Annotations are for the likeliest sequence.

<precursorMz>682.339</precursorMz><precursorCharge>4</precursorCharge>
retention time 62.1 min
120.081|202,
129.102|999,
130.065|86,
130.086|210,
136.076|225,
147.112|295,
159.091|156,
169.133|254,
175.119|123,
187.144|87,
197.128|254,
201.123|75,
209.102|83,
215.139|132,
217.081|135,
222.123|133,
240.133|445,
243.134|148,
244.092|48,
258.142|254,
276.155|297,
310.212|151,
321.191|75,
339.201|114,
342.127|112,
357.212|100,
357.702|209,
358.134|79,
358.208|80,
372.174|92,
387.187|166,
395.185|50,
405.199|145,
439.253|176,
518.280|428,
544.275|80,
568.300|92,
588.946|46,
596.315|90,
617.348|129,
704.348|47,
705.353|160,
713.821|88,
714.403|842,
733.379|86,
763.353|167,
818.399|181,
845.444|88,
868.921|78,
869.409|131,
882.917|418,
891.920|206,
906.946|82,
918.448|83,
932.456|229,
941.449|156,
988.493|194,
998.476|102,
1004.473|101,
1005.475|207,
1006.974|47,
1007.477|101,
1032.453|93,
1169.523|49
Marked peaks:
  147.112 y1
  276.155 y2
  405.199 y3
  518.280 y4
  617.348 y5
  714.403 y6
  357.702 y6(2+)
  845.444 y7
  906.946 y15(2+)
  988.493 y16(2+)
  258.142 b2
  357.212 b3
  891.920 b14(2+)
  941.449 b15(2+)
  1006.974 b16(2+)
  129.102 y1-H2O
  130.086 y1-NH3
  387.187 y3-H2O
  240.133 b2-H2O
  339.201 b3-H2O
  596.315 b5-H2O
  733.379 b6-H2O
  704.348 b11-H2O(2+)
  818.399 b13-H2O(2+)
  882.917 b14-H2O(2+)
  932.456 b15-H2O(2+)
  998.476 b16-NH3(2+)
  169.133 int(PV-CO)
  197.128 int(PV)
  209.102 int(AH)
  215.139 int(LE-CO)
  243.134 int(LE)
  310.212 int(PVL)
  372.174 int(LEE)
  439.253 int(PVLE)
  136.076 immonium Y
  159.091 immonium W
  1007.477 b16(2+) iso1
Call: EKVWAHYEERPVEEVMPVLEEK (99%)
Chemical formula: C123H188N30O38S | Monoisotopic mass: 2725.3422 Da | Explained intensity: 76% | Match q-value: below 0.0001 | From protein: Staphylococcal nuclease domain-containing protein 1 (Snd1, Q78PY7) | Species: Mus musculus | Precursor neutral mass: 2725.327 Da | Order not fixed by the main ion series: E1-K2, W4-H6, E8-E14

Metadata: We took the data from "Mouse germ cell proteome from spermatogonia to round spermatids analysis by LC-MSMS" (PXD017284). Sample organism: Mus musculus. Sample conditions: material: male germ cells; fraction: fraction 1. Enzyme: trypsin. Mass spectrometer Q Exactive HF, fragmentation HCD.